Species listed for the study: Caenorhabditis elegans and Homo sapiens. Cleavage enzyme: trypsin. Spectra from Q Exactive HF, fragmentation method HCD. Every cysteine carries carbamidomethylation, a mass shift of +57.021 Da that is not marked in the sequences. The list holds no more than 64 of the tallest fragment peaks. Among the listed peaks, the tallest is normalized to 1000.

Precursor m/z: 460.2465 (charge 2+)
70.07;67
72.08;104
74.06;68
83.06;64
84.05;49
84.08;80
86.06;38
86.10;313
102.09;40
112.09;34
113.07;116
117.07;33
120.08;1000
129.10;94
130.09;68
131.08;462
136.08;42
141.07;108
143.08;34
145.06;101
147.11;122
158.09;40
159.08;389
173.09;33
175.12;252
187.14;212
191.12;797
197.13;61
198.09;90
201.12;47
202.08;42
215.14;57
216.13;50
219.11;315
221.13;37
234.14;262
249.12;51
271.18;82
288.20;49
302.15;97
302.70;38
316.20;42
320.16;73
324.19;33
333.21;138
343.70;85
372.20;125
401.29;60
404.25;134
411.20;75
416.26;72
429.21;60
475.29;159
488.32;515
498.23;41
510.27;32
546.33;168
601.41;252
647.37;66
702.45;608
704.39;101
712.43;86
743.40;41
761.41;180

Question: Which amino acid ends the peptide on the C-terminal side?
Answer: Lysine (K).

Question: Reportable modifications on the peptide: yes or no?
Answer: No, nothing to report.

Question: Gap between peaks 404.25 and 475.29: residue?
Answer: The step is 71.04; alanine (A) has residue mass 71.04 and matches it.

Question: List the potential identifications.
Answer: ASGGTAAAVSK - 99%

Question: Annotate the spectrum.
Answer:
- 147.11: y1+
- 234.14: y2+
- 333.21: y3+
- 404.25: y4+
- 475.29: y5+
- 546.33: y6+
- 647.37: y7+
- 324.19: y7++
- 704.39: y8+
- 761.41: y9+
- 159.08: b2+
- 129.10: y1-H2O+
- 130.09: y1-NH3+
- 216.13: y2-H2O+
- 343.70: y8-H2O++
- 743.40: y9-H2O+
- 372.20: y9-H2O++
- 141.07: b2-H2O+
- 198.09: b3-H2O+
- 498.23: b7-H2O+
- 131.08: a2+
- 202.08: internal SGG
- 72.08: V immonium
- 74.06: T immonium
- 84.08: K-NH3 immonium

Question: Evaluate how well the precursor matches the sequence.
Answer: The deviation from the calculated m/z of 460.2458 is +1.5 ppm.

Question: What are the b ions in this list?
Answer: b2.